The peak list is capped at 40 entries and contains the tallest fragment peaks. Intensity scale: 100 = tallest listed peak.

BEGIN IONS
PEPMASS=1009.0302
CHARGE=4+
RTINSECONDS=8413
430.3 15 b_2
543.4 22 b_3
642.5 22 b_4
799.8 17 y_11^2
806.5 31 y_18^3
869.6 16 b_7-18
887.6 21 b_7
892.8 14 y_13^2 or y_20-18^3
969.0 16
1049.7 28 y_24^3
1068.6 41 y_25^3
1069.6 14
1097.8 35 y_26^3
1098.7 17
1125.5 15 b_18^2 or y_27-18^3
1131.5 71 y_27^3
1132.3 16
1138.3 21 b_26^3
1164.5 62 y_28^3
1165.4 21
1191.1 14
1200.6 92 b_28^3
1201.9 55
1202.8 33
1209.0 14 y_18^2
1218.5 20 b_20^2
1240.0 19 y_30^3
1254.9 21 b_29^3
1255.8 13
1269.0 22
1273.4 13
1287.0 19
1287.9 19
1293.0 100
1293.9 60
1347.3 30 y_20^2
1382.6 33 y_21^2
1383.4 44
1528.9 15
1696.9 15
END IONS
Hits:
1) [TMT6plex]-SIIVTSGPWVAFEQ[Deamidated]SNFRGEMFVLEK[TMT6plex]GEYPR - 0.35
2) [TMT6plex]-SIIVTSGPWVAFEQSN[Deamidated]FRGEMFVLEK[TMT6plex]GEYPR - 0.30
3) [TMT6plex]-SIIVTSGPWVAFEQSNFRGEMFVLEK[TMT6plex]GEYPR via the M+1 peak - 0.20
Protein: Beta-crystallin B1 (CRYBB1, P07318)
Protein positions: 94-124
Taxon: Bos taurus
Precursor neutral mass: 4032.092 Da

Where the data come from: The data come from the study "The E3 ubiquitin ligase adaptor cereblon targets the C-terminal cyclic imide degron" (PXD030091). Organisms in this study: Homo sapiens and Bos taurus. Conditions of this sample: material: eye lens; extract: tryptic peptides, high-pH reversed-phase fraction; fraction: 4. Proteins were cut into peptides with trypsin. Instrument = Orbitrap Fusion Lumos; fragmentation = CID. Expect fragment mass errors of up to 0.5 m/z.